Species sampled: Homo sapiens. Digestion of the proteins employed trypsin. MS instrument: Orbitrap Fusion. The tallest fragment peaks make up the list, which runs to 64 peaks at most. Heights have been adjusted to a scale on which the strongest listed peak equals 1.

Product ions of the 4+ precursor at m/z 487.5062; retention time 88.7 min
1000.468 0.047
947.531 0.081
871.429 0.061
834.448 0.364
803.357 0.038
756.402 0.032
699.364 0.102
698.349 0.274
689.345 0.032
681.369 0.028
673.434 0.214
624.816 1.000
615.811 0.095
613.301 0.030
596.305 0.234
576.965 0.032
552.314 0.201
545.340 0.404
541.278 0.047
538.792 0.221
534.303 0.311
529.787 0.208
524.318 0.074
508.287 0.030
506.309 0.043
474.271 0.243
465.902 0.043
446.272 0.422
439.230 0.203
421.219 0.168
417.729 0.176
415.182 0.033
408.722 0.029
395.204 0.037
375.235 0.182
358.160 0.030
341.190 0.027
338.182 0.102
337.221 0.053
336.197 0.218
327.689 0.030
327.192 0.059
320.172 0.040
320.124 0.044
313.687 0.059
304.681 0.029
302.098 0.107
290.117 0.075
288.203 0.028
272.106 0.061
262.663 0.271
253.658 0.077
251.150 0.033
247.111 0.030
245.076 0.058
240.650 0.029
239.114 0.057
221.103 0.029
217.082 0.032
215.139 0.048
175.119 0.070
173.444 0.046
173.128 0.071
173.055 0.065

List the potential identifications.
- SLHTLFGDELC[Carboxymethyl]KVASLR (99%)

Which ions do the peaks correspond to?
internal-GD 173.055
a_2 173.128
y_1 175.119
internal-TL 215.139
internal-DE-CO 217.082
internal-HT-H2O 221.103
internal-HT 239.114
internal-DE 245.076
internal-LH 251.150
y_2 288.203
internal-C[Carboxymethyl]K 290.117
internal-GDE 302.098
internal-FGD 320.124
b_3-H2O 320.172
y_6²⁺ 337.221
b_3 338.182
b_6-H2O²⁺ 341.190
internal-DEL 358.160
y_3 375.235
y_7-H2O²⁺ 408.722
internal-GDEL 415.182
y_7²⁺ 417.729
b_4-H2O 421.219
b_4 439.230
y_4 446.272
y_12³⁺ 465.902
y_8²⁺ 474.271
a_5 524.318
y_9-H2O²⁺ 529.787
b_5-H2O 534.303
y_9²⁺ 538.792
y_5 545.340
b_5 552.314
y_10²⁺ 596.305
y_11-H2O²⁺ 615.811
y_11²⁺ 624.816
y_6 673.434
b_6-H2O 681.369
y_12-H2O²⁺ 689.345
y_12²⁺ 698.349
b_7 756.402
y_7 834.448
b_8 871.429
y_8 947.531
b_9 1000.468

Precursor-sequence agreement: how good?
The m/z should be 487.5056 in theory, so the error is +1.3 ppm.

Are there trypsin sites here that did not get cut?
Yes; the enzyme missed 1, after K12.